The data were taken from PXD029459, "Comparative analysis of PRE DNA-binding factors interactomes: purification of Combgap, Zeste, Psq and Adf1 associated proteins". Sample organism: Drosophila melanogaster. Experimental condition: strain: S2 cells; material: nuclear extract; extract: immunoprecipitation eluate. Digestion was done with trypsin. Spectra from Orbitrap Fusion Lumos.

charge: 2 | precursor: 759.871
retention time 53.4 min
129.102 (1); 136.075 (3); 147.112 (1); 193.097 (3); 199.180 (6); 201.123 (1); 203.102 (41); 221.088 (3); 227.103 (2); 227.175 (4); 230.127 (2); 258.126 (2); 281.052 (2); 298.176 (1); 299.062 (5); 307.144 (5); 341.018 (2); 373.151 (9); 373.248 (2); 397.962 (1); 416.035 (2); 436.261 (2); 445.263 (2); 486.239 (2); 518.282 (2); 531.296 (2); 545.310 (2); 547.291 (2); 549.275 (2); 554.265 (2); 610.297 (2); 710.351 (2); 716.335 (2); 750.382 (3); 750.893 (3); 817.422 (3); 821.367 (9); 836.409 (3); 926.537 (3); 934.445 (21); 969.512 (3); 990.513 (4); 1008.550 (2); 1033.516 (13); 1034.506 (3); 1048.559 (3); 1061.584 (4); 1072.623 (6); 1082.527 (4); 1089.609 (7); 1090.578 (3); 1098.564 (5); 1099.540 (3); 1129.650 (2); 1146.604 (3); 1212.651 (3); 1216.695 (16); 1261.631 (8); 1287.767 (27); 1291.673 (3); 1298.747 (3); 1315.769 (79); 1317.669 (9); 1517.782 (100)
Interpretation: AWDIVINC(cam)AAETR, 0.99
Chemical formula: C65H103N19O21S; Theoretical neutral mass: 1517.7297 Da; Matched intensity: 15%; Bonds covered: 6 of 12; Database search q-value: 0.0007; Observed mass: 1517.727 Da; Order taken from the database: A1-W2, N7-C8, A9-R13
Labelled peaks:
129.102 (1) ?; 136.075 (3) ?; 147.112 (1) ?; 193.097 (3) ?; 199.180 (6) ?; 201.123 (1) ?; 203.102 (41) ?; 221.088 (3) ?; 227.103 (2) ?; 227.175 (4) ?; 230.127 (2) a2; 258.126 (2) b2; 281.052 (2) ?; 298.176 (1) ?; 299.062 (5) ?; 307.144 (5) ?; 341.018 (2) ?; 373.151 (9) b3; 373.248 (2) ?; 397.962 (1) ?; 416.035 (2) ?; 436.261 (2) ?; 445.263 (2) ?; 486.239 (2) b4; 518.282 (2) ?; 531.296 (2) ?; 545.310 (2) ?; 547.291 (2) y5; 549.275 (2) ?; 554.265 (2) ?; 610.297 (2) ?; 710.351 (2) ?; 716.335 (2) ?; 750.382 (3) ?; 750.893 (3) ?; 817.422 (3) ?; 821.367 (9) y7; 836.409 (3) ?; 926.537 (3) ?; 934.445 (21) y8; 969.512 (3) ?; 990.513 (4) ?; 1008.550 (2) ?; 1033.516 (13) y9; 1034.506 (3) ?; 1048.559 (3) ?; 1061.584 (4) ?; 1072.623 (6) ?; 1082.527 (4) ?; 1089.609 (7) ?; 1090.578 (3) ?; 1098.564 (5) ?; 1099.540 (3) ?; 1129.650 (2) ?; 1146.604 (3) y10; 1212.651 (3) ?; 1216.695 (16) ?; 1261.631 (8) y11; 1287.767 (27) ?; 1291.673 (3) ?; 1298.747 (3) ?; 1315.769 (79) ?; 1317.669 (9) ?; 1517.782 (100) ?